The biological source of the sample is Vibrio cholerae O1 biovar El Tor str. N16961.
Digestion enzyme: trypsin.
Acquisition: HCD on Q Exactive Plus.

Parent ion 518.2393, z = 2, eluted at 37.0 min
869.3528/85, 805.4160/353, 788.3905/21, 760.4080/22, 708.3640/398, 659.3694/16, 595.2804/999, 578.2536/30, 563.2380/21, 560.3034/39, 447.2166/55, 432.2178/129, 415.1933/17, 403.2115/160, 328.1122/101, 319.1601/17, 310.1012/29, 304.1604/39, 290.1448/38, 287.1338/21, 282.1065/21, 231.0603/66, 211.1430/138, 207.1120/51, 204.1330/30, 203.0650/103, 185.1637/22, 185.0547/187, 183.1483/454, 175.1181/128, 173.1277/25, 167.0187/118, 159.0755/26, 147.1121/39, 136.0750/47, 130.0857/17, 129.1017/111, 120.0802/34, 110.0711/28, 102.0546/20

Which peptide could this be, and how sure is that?
  DDPIYQER (0.99)

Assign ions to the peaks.
595.2804 (y4); 183.1483 (internal PI-28); 708.3640 (y5); 805.4160 (y6); 403.2115 (y6^2+); 211.1430 (internal PI); 432.2178 (y3); 175.1181 (y1); 203.0650 (a2); 328.1122 (b3); 231.0603 (b2); 136.0750 (Imm-Y); 304.1604 (y2); 578.2536 (y4-17); 310.1012 (b3-18); 788.3905 (y6-17); 287.1338 (y2-17); 102.0546 (Imm-E); 415.1933 (y3-17)